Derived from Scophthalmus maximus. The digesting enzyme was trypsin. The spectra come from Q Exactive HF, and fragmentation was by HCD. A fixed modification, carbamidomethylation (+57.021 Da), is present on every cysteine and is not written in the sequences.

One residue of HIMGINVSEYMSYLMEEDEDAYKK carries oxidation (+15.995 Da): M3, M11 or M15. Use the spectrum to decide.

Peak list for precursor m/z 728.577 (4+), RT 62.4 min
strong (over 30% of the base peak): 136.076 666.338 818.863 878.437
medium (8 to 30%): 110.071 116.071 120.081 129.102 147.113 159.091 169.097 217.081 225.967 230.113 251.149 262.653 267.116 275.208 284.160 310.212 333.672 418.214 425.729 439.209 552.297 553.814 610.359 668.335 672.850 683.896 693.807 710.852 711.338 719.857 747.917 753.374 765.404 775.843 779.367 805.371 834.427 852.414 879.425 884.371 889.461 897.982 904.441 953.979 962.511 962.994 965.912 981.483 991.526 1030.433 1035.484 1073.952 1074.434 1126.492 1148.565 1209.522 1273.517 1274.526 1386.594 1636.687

Compatible with y11^2 at 693.807, y10 at 1273.517 and y11 at 1386.594: M15. Not compatible: M11. Localization to M15 is in line with b5 at 552.297, b6 at 666.338 and b7 at 765.404; localization to M3 is not. Site: M15. Peptide: HIMGINVSEYMSYLM[+15.9949]EEDEDAYKK.

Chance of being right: 0.99
Peaks accounted for: 147.11 (y1); 275.21 (y2); 753.37 (y6); 1126.49 (y9); 1273.52 (y10); 1386.59 (y11); 693.81 (y11^2); 1636.69 (y13); 818.86 (y13^2); 884.37 (y14^2); 965.91 (y15^2); 1030.43 (y16^2); 1073.95 (y17^2); 251.15 (b2); 439.21 (b4); 552.30 (b5); 666.34 (b6); 333.67 (b6^2); 765.40 (b7); 981.48 (b9); 129.10 (y1-18); 1209.52 (y10-64); 834.43 (b8-18); 418.21 (b8-17^2); 217.08 (internal-SE); 110.07 (imm H); 136.08 (imm Y); 1274.53 (y10 13C)